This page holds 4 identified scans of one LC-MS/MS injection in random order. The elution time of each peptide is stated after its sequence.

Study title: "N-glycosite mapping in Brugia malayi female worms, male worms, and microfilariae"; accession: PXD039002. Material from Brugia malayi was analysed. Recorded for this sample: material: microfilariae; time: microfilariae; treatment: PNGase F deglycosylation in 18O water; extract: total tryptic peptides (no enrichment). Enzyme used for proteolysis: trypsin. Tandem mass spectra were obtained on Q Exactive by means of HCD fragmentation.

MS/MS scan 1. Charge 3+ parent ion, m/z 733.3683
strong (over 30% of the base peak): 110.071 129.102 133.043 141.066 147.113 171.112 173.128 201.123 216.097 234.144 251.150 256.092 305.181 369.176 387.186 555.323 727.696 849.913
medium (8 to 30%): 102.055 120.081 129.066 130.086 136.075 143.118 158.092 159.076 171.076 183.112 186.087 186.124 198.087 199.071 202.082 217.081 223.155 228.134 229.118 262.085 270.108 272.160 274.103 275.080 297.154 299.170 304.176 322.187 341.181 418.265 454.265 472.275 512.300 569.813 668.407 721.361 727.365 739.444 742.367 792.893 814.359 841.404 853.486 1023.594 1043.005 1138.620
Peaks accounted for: 110.071 -> H immonium, 129.102 -> y(1)-H2O, 130.086 -> y(1)-NH3, 133.043 -> C(cam) immonium, 141.066 -> int(GT-H2O), 143.118 -> a(2), 147.113 -> y(1), 158.092 -> int(NA-CO), 159.076 -> int(GT), 171.112 -> b(2), 186.087 -> int(NA), 198.087 -> int(NT-H2O), 199.071 -> int(TD-H2O), 201.123 -> y(4)-NH3^2, 216.097 -> int(NT), 217.081 -> int(TD), 223.155 -> int(LH-CO), 228.134 -> int(IN), 229.118 -> int(DI), 234.144 -> y(2), 251.150 -> int(LH), 256.092 -> int(GTD-H2O), 262.085 -> int(TC[Carbamidomethyl]), 272.160 -> b(3), 274.103 -> int(GTD), 275.080 -> int(C[Carbamidomethyl]N), 299.170 -> int(LNA), 305.181 -> y(3), 322.187 -> int(ALH), 369.176 -> b(4)-H2O, 387.186 -> b(4), 418.265 -> y(4), 512.300 -> y(10)^2, 555.323 -> y(5), 569.813 -> y(11)^2, 668.407 -> y(6), 727.365 -> p-H2O^3, 727.696 -> p-NH3^3, 739.444 -> y(7), 742.367 -> y(14)^2, 792.893 -> y(15)^2, 841.404 -> y(16)-NH3^2, 849.913 -> y(16)^2, 853.486 -> y(8), 1023.594 -> y(10), 1043.005 -> y(20)^2, 1138.620 -> y(11)
Proposed peptides:
  LGTDINTC[Carbamidomethyl]NAN[Deamidated]GLNALHLASK [very strong]
Elution time: 74.5 minutes

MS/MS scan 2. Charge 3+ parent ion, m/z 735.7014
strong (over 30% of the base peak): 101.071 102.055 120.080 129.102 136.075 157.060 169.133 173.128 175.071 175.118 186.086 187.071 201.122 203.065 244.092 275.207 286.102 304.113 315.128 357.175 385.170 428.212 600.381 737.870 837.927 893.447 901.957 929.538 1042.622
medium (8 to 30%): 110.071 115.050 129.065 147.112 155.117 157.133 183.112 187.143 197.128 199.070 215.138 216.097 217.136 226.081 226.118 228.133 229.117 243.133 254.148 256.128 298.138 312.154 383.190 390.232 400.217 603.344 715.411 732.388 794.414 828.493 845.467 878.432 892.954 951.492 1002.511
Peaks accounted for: 101.071 -> Q immonium, 102.055 -> E immonium, 129.102 -> y(1)-H2O, 147.112 -> y(1), 175.071 -> a(2), 203.065 -> b(2), 275.207 -> y(2), 286.102 -> b(3)-H2O, 304.113 -> b(3), 315.128 -> int(ENA), 357.175 -> int(LEN), 385.170 -> b(4)-H2O, 390.232 -> y(3), 428.212 -> int(LENA), 603.344 -> y(5), 732.388 -> y(6), 737.870 -> y(13)^2, 794.414 -> y(14)^2, 837.927 -> y(15)^2, 845.467 -> y(7), 892.954 -> y(16)-H2O^2, 893.447 -> y(16)-NH3^2, 901.957 -> y(16)^2, 951.492 -> y(17)^2
Proposed peptides:
  SDTVQSLSDLENAIENVDKK [very strong]
Elution time: 99.9 minutes

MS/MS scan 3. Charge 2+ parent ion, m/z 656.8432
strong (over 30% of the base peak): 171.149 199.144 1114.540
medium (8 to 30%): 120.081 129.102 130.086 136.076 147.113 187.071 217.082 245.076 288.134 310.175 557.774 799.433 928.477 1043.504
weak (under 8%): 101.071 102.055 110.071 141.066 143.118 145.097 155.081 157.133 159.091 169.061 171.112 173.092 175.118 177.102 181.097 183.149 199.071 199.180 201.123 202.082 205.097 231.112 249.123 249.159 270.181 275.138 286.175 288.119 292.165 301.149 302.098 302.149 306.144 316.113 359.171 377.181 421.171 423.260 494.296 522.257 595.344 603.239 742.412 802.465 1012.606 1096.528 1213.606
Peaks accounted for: 102.055 -> E immonium, 120.081 -> F immonium, 129.102 -> y(1)-H2O, 130.086 -> y(1)-NH3, 136.076 -> Y immonium, 143.118 -> int(VA-CO), 145.097 -> int(TA-CO), 147.113 -> y(1), 155.081 -> int(TA-H2O), 171.112 -> int(VA), 171.149 -> a(2), 173.092 -> int(TA), 177.102 -> int(GF-CO), 187.071 -> int(AN[Deamidated]), 199.144 -> b(2), 205.097 -> int(GF), 217.082 -> int(N[Deamidated]E-CO), 231.112 -> int(FT-H2O), 245.076 -> int(N[Deamidated]E), 249.123 -> int(FT), 270.181 -> b(3), 286.175 -> int(TAL), 288.134 -> int(GFT-H2O), 292.165 -> y(2)-H2O, 302.098 -> int(N[Deamidated]EG), 306.144 -> int(GFT), 310.175 -> y(2), 316.113 -> int(AN[Deamidated]E), 377.181 -> int(GFTA), 423.260 -> y(3), 494.296 -> y(4), 522.257 -> y(9)^2, 557.774 -> y(10)^2, 595.344 -> y(5), 742.412 -> y(6), 799.433 -> y(7), 928.477 -> y(8), 1043.504 -> y(9), 1096.528 -> y(10)-H2O, 1114.540 -> y(10), 1213.606 -> y(11)
Proposed peptides:
  VVAN[Deamidated]EGFTALYK [very strong]
Elution time: 69.6 minutes

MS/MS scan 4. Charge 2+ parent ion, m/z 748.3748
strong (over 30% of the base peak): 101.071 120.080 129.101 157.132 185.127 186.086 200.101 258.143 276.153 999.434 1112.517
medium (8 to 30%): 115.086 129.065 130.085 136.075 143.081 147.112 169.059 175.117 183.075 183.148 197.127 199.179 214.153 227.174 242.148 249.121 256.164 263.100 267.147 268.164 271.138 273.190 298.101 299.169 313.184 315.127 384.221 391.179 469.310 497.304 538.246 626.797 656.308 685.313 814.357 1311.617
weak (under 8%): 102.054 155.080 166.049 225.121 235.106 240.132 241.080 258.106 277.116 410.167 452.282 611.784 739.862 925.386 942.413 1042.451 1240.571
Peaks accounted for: 101.071 -> Q immonium, 102.054 -> E immonium, 115.086 -> int(AA-CO), 120.080 -> F immonium, 129.101 -> y(1)-H2O, 130.085 -> y(1)-NH3, 143.081 -> int(AA), 147.112 -> y(1), 157.132 -> a(2), 185.127 -> b(2), 186.086 -> int(GQ), 200.101 -> int(AQ), 214.153 -> int(QL-CO), 235.106 -> int(FD-CO), 242.148 -> int(QL), 249.121 -> int(EF-CO), 256.164 -> b(3), 258.106 -> int(QE), 258.143 -> y(2)-H2O, 263.100 -> int(FD), 271.138 -> int(AAQ), 276.153 -> y(2), 277.116 -> int(EF), 299.169 -> int(QLG), 313.184 -> int(AQL), 315.127 -> int(GQE), 384.221 -> b(4), 391.179 -> y(3), 410.167 -> int(FFD), 469.310 -> a(5), 497.304 -> b(5), 538.246 -> y(4), 611.784 -> y(10)-H2O^2, 656.308 -> y(11)^2, 685.313 -> y(5), 739.862 -> p-NH3^2, 814.357 -> y(6), 925.386 -> y(7)-NH3, 942.413 -> y(7), 999.434 -> y(8), 1112.517 -> y(9), 1240.571 -> y(10), 1311.617 -> y(11)
Proposed peptides:
  LAAQLGQEFFDEK [very strong]
Elution time: 79.4 minutes